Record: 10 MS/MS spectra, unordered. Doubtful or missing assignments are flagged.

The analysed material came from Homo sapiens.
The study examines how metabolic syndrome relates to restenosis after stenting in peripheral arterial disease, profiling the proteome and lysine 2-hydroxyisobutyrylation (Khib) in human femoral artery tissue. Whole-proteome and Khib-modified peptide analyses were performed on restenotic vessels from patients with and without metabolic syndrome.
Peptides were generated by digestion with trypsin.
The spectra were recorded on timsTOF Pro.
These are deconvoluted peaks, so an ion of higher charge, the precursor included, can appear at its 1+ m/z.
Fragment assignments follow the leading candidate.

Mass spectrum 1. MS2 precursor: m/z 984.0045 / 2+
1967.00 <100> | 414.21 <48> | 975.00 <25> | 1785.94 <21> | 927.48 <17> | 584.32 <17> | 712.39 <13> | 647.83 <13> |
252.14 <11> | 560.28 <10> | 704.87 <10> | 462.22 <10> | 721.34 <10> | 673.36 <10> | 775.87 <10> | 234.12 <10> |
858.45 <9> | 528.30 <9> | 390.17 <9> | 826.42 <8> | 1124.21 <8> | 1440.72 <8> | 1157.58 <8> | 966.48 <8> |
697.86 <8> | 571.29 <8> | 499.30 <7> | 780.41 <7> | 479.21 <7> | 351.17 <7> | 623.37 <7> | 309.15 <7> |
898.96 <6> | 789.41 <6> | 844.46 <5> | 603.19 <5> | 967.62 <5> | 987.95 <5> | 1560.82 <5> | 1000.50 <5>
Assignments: 390.17 -> y(3); 414.21 -> b(3); 560.28 -> y(5); 571.29 -> y(10)++; 584.32 -> b(5); 623.37 -> internal PELLVA; 647.83 -> b(11)++; 673.36 -> y(6); 712.39 -> b(6); 780.41 -> b(14)-H2O++; 789.41 -> b(14)++; 826.42 -> b(7); 927.48 -> y(16)++; 975.00 -> p-H2O++; 1440.72 -> y(13); 1560.82 -> b(14)-NH3; 1785.94 -> b(16); 1967.00 -> p
First choice: IHYIGQNEPELLVAHAY (near certain, 99%)
Mass error: -0.2 ppm
Matched intensity: 66%
Protein's organism: Homo sapiens

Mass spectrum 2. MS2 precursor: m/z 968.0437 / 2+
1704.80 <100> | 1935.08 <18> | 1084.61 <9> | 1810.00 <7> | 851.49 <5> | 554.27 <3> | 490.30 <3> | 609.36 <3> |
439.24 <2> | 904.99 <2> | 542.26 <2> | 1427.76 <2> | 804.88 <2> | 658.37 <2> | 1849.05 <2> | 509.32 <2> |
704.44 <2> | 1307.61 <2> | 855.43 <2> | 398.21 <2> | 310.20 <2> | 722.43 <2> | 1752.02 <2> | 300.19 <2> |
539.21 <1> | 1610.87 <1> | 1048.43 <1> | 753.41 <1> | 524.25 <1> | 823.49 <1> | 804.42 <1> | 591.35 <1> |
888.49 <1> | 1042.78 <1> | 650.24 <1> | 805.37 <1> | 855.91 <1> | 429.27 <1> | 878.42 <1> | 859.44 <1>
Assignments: 490.30 -> b(5)-H2O; 591.35 -> b(6)-H2O; 609.36 -> b(6); 704.44 -> b(7)-H2O; 722.43 -> b(7); 823.49 -> a(8); 851.49 -> b(8); 888.49 -> y(9); 1084.61 -> y(11); 1427.76 -> y(14); 1935.08 -> p
First choice: SPPIITLEPVETVINAGGK (very likely, 90%)
Mass error: +0.2 ppm
Matched intensity: 23%
Protein's organism: Homo sapiens

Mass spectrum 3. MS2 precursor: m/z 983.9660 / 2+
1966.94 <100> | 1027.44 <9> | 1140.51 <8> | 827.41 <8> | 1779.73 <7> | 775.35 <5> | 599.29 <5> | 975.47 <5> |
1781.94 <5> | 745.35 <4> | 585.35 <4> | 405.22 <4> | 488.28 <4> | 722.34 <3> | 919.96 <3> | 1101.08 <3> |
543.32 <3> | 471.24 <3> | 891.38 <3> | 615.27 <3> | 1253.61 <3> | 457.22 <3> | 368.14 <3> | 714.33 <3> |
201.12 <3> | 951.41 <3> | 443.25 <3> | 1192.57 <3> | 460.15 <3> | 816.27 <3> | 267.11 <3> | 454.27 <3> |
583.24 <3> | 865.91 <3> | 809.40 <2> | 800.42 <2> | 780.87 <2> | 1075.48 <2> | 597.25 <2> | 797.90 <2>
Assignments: 597.25 -> b(5)-H2O; 615.27 -> b(5); 714.33 -> b(6); 775.35 -> y(8); 797.90 -> y(15)++; 809.40 -> b(7)-H2O; 827.41 -> b(7); 975.47 -> p-NH3++; 1027.44 -> y(10); 1140.51 -> y(11); 1192.57 -> b(10); 1253.61 -> y(12); 1966.94 -> p
First choice: EQDLEVILHN(+0.98)GAC(+57.02)SPGAR (very likely, 90%)
Mass error: -2.0 ppm
Matched intensity: 63%
Protein's organism: Homo sapiens

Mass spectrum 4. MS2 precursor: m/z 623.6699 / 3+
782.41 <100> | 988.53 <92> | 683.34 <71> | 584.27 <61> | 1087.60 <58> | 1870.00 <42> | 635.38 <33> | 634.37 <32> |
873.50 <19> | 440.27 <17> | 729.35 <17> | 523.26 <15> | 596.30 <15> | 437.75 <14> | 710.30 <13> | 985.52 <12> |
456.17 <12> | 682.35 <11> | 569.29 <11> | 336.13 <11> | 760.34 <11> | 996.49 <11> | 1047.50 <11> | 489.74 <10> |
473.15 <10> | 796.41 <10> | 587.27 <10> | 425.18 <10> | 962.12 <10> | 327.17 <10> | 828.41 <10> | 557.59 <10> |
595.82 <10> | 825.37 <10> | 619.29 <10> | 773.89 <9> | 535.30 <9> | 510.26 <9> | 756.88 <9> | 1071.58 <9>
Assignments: 535.30 -> y(11)-H2O++; 584.27 -> b(6); 634.37 -> y(6); 683.34 -> b(7); 756.88 -> y(15)-NH3++; 782.41 -> b(8); 796.41 -> b(17)-H2O++; 873.50 -> y(9); 988.53 -> y(10); 996.49 -> b(10); 1087.60 -> y(11)
First choice: GGKPDEVVVDGT(-18.01)VSSTVLK (long shot, 35%)

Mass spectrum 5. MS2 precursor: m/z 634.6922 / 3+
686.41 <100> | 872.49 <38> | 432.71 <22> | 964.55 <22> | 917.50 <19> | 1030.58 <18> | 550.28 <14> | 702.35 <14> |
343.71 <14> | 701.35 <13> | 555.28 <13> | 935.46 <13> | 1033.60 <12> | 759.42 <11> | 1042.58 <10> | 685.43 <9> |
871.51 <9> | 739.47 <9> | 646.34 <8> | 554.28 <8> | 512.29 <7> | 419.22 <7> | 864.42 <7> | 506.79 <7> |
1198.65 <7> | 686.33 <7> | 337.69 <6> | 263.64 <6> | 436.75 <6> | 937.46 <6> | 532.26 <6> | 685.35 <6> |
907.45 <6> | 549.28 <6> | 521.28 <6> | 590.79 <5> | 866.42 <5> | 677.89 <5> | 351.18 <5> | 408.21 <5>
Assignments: 343.71 -> y(6)++; 436.75 -> y(7)++; 506.79 -> b(9)-H2O++; 532.26 -> b(4)-NH3; 549.28 -> b(4); 646.34 -> b(5); 686.41 -> y(6); 759.42 -> b(6); 872.49 -> y(7); 917.50 -> b(8); 1030.58 -> b(9); 1042.58 -> y(9); 1198.65 -> b(10)-H2O
First choice: KFIC(+57.02)PLTGLWPIN(+0.98)TLK (very likely, 85%)
Mass error: +3.3 ppm
Matched intensity: 50%
Protein's organism: Homo sapiens

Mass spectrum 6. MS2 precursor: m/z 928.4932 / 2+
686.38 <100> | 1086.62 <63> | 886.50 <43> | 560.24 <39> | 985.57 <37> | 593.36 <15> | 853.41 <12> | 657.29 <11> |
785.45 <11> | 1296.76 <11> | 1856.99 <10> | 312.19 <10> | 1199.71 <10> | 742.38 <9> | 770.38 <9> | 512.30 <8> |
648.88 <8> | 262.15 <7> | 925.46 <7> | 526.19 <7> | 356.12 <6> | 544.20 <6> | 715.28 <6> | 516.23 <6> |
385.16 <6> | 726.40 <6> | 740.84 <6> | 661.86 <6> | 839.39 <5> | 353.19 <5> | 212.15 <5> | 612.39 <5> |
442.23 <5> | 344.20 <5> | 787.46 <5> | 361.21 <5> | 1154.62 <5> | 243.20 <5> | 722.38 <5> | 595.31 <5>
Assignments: 262.15 -> y(2); 344.20 -> y(3)-NH3; 361.21 -> y(3); 560.24 -> b(5); 648.88 -> y(12)++; 657.29 -> b(6); 686.38 -> y(6); 742.38 -> a(7); 770.38 -> b(7); 785.45 -> y(7); 853.41 -> b(8)-H2O; 886.50 -> y(8); 985.57 -> y(9); 1086.62 -> y(10); 1199.71 -> y(11); 1296.76 -> y(12)
First choice: LFDSD(-18.01)PITVTVPVEVSR (toss-up, 40%) or LFD(-18.01)SDPITVTVPVEVSR (long shot, 35%) or LFDS(-18.01)DPITVTVPVEVSR (long shot, 15%)
Too few site-determining ions to place the modification firmly.
Protein's organism: Homo sapiens

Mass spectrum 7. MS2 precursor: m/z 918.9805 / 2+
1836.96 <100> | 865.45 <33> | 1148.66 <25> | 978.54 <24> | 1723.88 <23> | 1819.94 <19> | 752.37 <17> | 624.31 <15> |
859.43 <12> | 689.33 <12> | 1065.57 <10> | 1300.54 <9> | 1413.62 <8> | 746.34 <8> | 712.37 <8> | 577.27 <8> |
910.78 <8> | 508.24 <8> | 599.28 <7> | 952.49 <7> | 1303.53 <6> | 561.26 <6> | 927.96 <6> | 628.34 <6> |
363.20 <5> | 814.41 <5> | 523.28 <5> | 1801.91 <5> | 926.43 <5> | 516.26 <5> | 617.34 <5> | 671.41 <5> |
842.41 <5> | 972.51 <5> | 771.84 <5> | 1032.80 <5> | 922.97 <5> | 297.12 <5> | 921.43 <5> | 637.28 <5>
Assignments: 363.20 -> y(3); 561.26 -> b(5); 624.31 -> y(5); 689.33 -> b(6); 746.34 -> b(7); 752.37 -> y(6); 842.41 -> b(8)-NH3; 859.43 -> b(8); 865.45 -> y(7); 972.51 -> b(9); 978.54 -> y(8); 1148.66 -> y(10); 1723.88 -> y(15); 1836.96 -> p
First choice: LFN(+0.98)GQQGIIIQNFSTR (very likely, 90%) or LFNGQ(+0.98)QGIIIQNFSTR (long shot, 5%)
Too few site-determining ions to place the modification firmly.
Mass error: -3.6 ppm
Matched intensity: 63%
Protein's organism: Homo sapiens

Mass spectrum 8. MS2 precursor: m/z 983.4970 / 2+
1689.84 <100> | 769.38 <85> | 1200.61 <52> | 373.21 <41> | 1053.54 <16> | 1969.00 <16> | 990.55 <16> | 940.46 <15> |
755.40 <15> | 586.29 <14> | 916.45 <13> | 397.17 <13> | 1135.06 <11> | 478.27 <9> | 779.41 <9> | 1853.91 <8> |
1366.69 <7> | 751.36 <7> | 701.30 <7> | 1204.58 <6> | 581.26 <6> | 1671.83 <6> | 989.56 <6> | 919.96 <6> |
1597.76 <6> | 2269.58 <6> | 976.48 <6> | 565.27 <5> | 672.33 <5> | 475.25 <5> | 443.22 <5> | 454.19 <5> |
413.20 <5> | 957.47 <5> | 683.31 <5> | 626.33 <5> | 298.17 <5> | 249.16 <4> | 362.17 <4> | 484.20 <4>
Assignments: 249.16 -> a(2); 362.17 -> internal YPT; 413.20 -> internal PTVN(+0.98); 475.25 -> b(4); 478.27 -> y(4); 672.33 -> b(6)-NH3; 701.30 -> internal PTVN(+0.98)C(+57.02)Q; 779.41 -> y(7); 989.56 -> y(9); 1671.83 -> b(15)-NH3; 1689.84 -> y(15)
First choice: IYPTVN(+0.98)C(+57.02)QPLGMISLMK (toss-up, 50%) or IYPTVNC(+57.02)Q(+0.98)PLGMISLMK (long shot, 10%)
Too few site-determining ions to place the modification firmly.

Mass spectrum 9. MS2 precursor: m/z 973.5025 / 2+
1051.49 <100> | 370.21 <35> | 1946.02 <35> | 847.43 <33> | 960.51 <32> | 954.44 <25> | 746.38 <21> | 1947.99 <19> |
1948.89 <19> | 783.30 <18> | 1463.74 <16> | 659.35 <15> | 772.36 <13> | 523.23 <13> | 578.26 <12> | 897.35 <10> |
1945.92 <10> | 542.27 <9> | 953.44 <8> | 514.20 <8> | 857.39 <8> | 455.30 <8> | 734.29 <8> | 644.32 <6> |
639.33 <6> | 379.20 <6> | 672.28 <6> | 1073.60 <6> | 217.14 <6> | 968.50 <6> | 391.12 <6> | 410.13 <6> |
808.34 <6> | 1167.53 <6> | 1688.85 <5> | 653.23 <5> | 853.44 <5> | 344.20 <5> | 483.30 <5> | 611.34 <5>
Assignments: 370.21 -> b(3); 455.30 -> a(4); 483.30 -> b(4); 659.35 -> y(6); 746.38 -> y(7); 772.36 -> b(6); 847.43 -> y(8); 960.51 -> y(9); 968.50 -> b(8)-H2O; 1073.60 -> y(10); 1463.74 -> y(13); 1946.02 -> p
First choice: IQQIC(+57.02)ETILTSGENLAR (near certain, 99%)
Mass error: -1.8 ppm
Matched intensity: 40%
Protein's organism: Homo sapiens

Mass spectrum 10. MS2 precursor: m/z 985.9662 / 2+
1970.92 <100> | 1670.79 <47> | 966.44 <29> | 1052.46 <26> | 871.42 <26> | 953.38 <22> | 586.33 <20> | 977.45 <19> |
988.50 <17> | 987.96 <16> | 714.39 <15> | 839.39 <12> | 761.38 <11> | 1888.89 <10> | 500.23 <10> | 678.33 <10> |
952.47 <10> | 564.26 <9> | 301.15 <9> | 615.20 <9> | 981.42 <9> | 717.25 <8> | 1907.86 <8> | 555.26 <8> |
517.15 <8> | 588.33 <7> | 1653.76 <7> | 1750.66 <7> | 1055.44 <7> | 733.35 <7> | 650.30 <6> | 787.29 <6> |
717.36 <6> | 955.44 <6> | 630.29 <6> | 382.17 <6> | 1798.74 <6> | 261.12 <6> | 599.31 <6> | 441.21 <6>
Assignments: 261.12 -> y(2)-NH3; 301.15 -> b(3); 441.21 -> y(3); 555.26 -> y(4); 630.29 -> b(6)-H2O; 761.38 -> b(7); 839.39 -> y(7); 871.42 -> y(15)++; 977.45 -> p-NH3++; 1653.76 -> y(14)-NH3; 1670.79 -> y(14); 1970.92 -> p
First choice: TQAPSYLQQN(+0.98)GVQNYMK (likely, 65%)